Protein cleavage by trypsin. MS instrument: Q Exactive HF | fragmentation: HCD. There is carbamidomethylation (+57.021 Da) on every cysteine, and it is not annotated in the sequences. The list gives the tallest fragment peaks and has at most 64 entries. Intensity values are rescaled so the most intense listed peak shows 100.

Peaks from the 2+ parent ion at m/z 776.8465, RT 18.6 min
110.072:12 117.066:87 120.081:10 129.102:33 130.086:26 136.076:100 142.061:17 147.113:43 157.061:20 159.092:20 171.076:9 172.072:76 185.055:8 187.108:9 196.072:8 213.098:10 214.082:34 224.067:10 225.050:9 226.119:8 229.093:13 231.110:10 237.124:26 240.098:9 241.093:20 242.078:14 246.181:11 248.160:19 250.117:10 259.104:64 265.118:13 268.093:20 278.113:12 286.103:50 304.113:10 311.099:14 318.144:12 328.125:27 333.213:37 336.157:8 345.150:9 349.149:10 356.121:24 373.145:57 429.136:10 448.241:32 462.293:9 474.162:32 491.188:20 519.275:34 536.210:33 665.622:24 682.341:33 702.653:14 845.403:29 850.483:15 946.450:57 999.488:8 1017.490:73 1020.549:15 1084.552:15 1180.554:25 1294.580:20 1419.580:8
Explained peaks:
147.113: y1
246.181: y2
333.213: y3
448.241: y4
519.275: y5
682.341: y6
845.403: y7
946.450: y8
1017.490: y9
1180.554: y10
259.104: b2
373.145: b3
536.210: b4
129.102: y1-H2O
130.086: y1-NH3
241.093: b2-H2O
242.078: b2-NH3
356.121: b3-NH3
117.066: a1
231.110: a2
345.150: a3
187.108: internal-SV
229.093: internal-NN
237.124: internal-TY-CO
250.117: internal-NY-CO
265.118: internal-TY
278.113: internal-NY
318.144: internal-YAT-H2O
336.157: internal-YAT
349.149: internal-NYA
136.076: imm Y
Top hit: (carb)-TNNYATYYADSVK
Match confidence: moderate
Precursor neutral mass: 1551.678 Da